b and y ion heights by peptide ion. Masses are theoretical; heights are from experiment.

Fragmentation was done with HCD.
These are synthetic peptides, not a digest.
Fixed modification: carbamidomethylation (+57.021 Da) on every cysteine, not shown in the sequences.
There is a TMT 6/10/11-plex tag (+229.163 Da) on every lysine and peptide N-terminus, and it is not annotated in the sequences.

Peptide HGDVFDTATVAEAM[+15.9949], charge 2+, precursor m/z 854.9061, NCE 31
166.053=0.68 y1;
237.090=1.00 y2;
366.133=0.09 y3;
367.229=0.11 b1;
424.251=0.02 b2;
437.170=0.23 y4;
501.248=0.50 b7++;
536.238=0.05 y5;
536.767=0.30 b8++;
539.278=0.23 b3;
587.291=0.52 b9++;
636.825=0.07 b10++;
638.346=0.20 b4;
672.343=0.16 b11++;
736.865=0.05 b12++;
785.414=0.18 b5;
900.441=0.36 b6;
1001.489=0.11 b7;
1072.526=0.20 b8;
1173.574=0.20 b9;
1272.642=0.14 b10;
1343.679=0.14 b11;
1472.722=0.07 b12

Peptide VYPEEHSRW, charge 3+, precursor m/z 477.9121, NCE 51
205.097=0.03 y1;
293.148=0.01 y4++;
329.239=1.00 b1;
361.198=0.03 y2;
448.230=0.13 y3;
492.302=0.51 b2;
585.289=0.06 y4;
589.355=0.01 b3;
714.332=0.03 y5;
718.397=0.01 b4;
843.374=0.02 y6

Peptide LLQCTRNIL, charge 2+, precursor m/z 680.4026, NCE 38
132.102=0.04 y1;
245.186=0.06 y2;
343.254=1.00 b1;
359.229=0.01 y3;
456.338=0.56 b2;
501.292=0.72 b6++;
515.330=0.08 y4;
558.313=0.72 b7++;
584.397=0.59 b3;
614.855=0.33 b8++;
616.378=0.13 y5;
744.428=0.30 b4;
776.408=0.19 y6;
845.475=0.18 b5;
904.467=0.37 y7;
1001.576=0.02 b6;
1017.551=0.63 y8;
1115.619=0.01 b7

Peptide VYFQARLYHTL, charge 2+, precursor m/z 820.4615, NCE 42
132.102=0.02 y1;
233.150=0.09 y2;
329.239=1.00 b1;
370.208=0.27 y3;
492.302=0.70 b2;
497.787=0.27 b6++;
533.272=0.09 y4;
639.370=0.47 b3;
646.356=0.05 y5;
704.390=0.08 b9++;
767.429=0.47 b4;
802.457=0.08 y6;
838.466=0.25 b5;
873.494=0.07 y7;
994.567=0.03 b6;
1001.553=0.06 y8;
1148.621=0.08 y9;
1311.684=0.21 y10

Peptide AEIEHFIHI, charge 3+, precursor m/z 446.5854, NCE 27
132.102=0.26 y1;
269.161=0.32 y2;
301.207=0.03 b1;
333.690=0.40 y5++;
382.245=0.10 y3;
398.211=0.21 y6++;
405.221=0.88 b5++;
430.250=0.47 b2;
454.753=0.07 y7++;
478.756=1.00 b6++;
529.313=0.24 y4;
535.298=0.72 b7++;
543.334=0.40 b3;
603.827=0.55 b8++;
666.372=0.21 y5;
672.377=0.53 b4;
795.415=0.03 y6;
809.435=0.08 b5;
956.504=0.07 b6;
1069.588=0.14 b7